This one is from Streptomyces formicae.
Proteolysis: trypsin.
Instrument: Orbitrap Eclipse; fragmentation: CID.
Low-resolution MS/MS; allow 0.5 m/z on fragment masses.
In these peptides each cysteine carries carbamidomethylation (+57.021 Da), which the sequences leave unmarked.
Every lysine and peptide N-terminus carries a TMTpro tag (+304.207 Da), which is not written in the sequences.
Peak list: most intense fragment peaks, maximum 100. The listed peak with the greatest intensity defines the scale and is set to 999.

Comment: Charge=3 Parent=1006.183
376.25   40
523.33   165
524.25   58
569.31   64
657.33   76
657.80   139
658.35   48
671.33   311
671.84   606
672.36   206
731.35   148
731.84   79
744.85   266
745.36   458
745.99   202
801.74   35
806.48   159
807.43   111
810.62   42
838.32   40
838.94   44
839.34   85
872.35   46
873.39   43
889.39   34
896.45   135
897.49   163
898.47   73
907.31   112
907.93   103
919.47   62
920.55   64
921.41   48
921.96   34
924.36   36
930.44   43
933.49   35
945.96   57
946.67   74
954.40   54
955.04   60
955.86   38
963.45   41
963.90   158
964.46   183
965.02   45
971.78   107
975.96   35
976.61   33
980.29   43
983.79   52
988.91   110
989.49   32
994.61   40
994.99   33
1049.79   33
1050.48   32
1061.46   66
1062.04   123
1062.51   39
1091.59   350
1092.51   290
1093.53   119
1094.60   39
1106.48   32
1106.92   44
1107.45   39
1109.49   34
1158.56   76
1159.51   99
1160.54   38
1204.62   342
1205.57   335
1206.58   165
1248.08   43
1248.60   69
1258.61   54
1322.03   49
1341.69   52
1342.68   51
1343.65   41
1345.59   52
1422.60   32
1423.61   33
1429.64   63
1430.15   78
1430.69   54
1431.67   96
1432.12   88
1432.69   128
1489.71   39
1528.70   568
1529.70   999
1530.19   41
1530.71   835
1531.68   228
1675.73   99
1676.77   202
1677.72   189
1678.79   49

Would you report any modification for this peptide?
No reportable modification.

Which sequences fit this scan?
AFPGEIGDLHFPSSVFDSYTGSLLR
Posterior probability: 0.99

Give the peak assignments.
376.25 [b1] | 523.33 [b2] | 524.25 [b2 iso1] | 671.84 [b10++] | 745.36 [b11++] | 806.48 [b5] | 838.32 [y15++] | 896.45 [y8] | 907.31 [y16++] | 919.47 [b6] | 963.90 [y17++] | 976.61 [b7] | 1091.59 [b8] | 1092.51 [b8 iso1] | 1158.56 [y10] | 1204.62 [b9] | 1341.69 [b10] | 1342.68 [b10 iso1] | 1431.67 [y13] | 1528.70 [y14] | 1675.73 [y15]

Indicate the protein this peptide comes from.
Mannose-1-phosphate guanylyltransferase / Phosphomannomutase (KY5_1117c, A0A291Q3S1), residues 515 to 539.

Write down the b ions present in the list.
b1, b2, b5, b6, b7, b8, b9, b10 and b11.